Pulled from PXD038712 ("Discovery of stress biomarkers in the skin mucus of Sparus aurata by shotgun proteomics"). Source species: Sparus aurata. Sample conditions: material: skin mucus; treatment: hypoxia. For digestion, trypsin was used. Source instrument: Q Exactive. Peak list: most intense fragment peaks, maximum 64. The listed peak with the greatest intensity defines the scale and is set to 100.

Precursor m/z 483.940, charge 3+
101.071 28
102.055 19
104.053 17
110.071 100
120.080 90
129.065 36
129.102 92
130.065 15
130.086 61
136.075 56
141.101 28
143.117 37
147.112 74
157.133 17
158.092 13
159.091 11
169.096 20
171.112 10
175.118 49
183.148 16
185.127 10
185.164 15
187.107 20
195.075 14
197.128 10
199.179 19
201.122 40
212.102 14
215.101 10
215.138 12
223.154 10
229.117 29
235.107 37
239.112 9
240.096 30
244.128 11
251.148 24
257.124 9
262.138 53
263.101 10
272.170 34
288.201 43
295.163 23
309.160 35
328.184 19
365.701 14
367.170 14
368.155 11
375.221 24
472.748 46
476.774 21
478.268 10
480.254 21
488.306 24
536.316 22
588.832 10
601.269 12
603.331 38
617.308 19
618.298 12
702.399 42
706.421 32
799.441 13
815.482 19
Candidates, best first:
  QQQLHIVDLLDK: high, 99%
Modifications: none
Theoretical neutral mass: 1448.7987 Da
Intensity explained: 56%
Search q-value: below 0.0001
Neutral mass: 1448.798 Da
Residues whose order the peaks leave open: Q3-L4
Assigned peaks: imm H (110.07), y1-H2O (129.10), y1 (147.11), y1-NH3 (130.09), y2 (262.14), b8-H2O^2 (472.75), y6 (702.40), internal-DL-CO (201.12), y5 (603.33), b5-H2O^2 (309.16), b2-NH3 (240.10), internal-DL (229.12), a1 (101.07), y3 (375.22), internal-LH (251.15), y4 (488.31), y8^2 (476.77), b4-H2O (480.25), internal-VD-CO (187.11), b5-H2O (617.31), y7 (815.48), internal-IVD (328.18), b6-H2O^2 (365.70), b3-H2O (367.17), b5-NH3 (618.30), y2-H2O (244.13), b3-NH3 (368.16), internal-LH-CO (223.15), internal-VD (215.10), y10-NH3^2 (588.83), b2-H2O (239.11), b2 (257.12)